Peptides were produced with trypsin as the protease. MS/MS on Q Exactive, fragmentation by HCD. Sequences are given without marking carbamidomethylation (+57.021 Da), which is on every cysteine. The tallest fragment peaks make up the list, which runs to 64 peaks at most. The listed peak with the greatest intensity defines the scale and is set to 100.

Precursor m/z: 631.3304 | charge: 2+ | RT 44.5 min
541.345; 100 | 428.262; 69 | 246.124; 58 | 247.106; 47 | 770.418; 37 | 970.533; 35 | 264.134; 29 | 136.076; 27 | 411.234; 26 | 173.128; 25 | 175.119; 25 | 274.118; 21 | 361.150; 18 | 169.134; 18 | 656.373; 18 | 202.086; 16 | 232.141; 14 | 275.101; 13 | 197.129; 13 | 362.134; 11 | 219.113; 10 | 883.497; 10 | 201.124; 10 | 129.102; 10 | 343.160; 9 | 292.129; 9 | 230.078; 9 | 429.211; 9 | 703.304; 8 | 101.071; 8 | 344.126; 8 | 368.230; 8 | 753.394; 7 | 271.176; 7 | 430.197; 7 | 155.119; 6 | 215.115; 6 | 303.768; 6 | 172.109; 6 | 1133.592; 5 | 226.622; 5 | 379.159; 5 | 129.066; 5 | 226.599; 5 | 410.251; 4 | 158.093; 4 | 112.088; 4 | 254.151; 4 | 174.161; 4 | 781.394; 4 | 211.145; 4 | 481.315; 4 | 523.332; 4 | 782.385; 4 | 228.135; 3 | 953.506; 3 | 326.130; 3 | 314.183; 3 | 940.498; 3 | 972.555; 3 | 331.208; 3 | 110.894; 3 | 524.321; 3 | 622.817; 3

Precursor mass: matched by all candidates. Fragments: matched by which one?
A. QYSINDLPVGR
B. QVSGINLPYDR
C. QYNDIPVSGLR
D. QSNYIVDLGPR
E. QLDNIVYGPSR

The answer is A, QYSINDLPVGR. Matched b and y fragment ions: 13 for A, 3 for B, 4 for C, 3 for D and 2 for E.

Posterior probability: 99%
Ions assigned: 541.345 = y5, 428.262 = y4, 770.418 = y7, 970.533 = y9, 264.134 = a2, 136.076 = Y immonium, 411.234 = y4-NH3, 173.128 = internal SI-CO, 175.119 = y1, 274.118 = b2-H2O, 361.150 = b3-H2O, 169.134 = internal PV-CO, 656.373 = y6, 232.141 = y2, 275.101 = b2-NH3, 197.129 = internal PV, 362.134 = b3-NH3, 883.497 = y8, 201.124 = internal SI, 343.160 = internal IND, 292.129 = b2, 230.078 = internal ND, 703.304 = b6-H2O, 101.071 = a1, 753.394 = y7-NH3, 271.176 = y5++, 215.115 = y2-NH3, 1133.592 = y10, 379.159 = b3, 410.251 = y4-H2O, 158.093 = y1-NH3, 112.088 = R-NH3 immonium, 254.151 = internal PVG, 211.145 = internal LP, 228.135 = internal IN, 953.506 = y9-NH3, 314.183 = y3-NH3, 331.208 = y3, 524.321 = y5-NH3, 622.817 = prec-NH3++